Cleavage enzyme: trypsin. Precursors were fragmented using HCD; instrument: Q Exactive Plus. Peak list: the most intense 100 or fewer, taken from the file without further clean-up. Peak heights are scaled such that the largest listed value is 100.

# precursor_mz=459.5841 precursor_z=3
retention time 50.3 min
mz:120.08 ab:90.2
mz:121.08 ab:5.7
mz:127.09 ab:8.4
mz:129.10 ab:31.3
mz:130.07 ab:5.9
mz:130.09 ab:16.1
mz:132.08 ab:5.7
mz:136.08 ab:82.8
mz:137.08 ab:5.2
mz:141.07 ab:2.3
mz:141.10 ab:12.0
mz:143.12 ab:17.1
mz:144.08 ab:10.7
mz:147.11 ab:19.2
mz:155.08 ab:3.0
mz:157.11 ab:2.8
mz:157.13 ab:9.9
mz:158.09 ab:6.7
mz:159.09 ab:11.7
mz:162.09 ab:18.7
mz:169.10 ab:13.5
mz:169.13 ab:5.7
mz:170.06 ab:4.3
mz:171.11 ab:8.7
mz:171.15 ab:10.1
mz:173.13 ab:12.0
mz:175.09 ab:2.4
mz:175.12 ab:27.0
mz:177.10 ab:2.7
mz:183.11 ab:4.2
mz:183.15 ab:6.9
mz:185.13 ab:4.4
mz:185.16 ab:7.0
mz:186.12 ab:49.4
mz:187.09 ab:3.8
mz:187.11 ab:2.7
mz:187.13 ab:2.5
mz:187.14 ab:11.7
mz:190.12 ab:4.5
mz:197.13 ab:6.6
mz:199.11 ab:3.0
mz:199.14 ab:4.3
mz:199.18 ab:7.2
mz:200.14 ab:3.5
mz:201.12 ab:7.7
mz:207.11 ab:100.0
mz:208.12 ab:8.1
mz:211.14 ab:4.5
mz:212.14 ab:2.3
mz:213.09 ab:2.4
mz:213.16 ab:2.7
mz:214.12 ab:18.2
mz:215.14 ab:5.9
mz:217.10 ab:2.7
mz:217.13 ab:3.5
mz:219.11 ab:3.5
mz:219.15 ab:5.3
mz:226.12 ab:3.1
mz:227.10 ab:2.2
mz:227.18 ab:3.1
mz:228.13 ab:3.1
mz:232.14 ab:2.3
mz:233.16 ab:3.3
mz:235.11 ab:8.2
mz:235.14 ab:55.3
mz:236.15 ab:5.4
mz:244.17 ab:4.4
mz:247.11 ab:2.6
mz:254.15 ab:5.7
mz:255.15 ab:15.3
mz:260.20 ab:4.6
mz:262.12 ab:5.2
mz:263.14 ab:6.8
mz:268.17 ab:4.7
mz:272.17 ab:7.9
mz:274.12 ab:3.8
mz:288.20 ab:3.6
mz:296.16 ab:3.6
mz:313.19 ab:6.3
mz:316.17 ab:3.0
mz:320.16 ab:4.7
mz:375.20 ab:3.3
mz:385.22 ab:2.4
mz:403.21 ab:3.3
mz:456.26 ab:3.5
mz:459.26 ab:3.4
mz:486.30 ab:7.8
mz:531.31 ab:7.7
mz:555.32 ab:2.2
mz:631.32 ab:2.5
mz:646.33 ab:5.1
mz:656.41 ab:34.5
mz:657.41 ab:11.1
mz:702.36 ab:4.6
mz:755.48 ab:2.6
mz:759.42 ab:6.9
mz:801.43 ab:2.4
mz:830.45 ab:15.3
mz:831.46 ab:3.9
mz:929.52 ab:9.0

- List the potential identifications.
  SFNVVALDRPMK
Posterior probability: 0.99
Runners-up: none in contention

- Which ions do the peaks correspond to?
  y1 +K 147.11; y3 +PM 375.20; y4 +R 531.31; y5 +D 646.33; y6 +L 759.42; y7 +A 830.45; y8 +V 929.52; b2 +SF 235.11; y1-H2O 129.10; y1-NH3 130.09; y8-H2O²⁺ 456.26; b2-H2O 217.10; a2 207.11; internal-NVV 313.19; F immonium 120.08; F immonium iso1 121.08; a2 iso1 208.12; y7 iso1 831.46

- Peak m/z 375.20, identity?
  The m/z 375.20 peak is y3, meaning the last 3 residues (PMK), charge 1+.

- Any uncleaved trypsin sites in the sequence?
  It has none.

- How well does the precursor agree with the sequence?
  The m/z calculates to 459.5833, so the error is +1.6 ppm.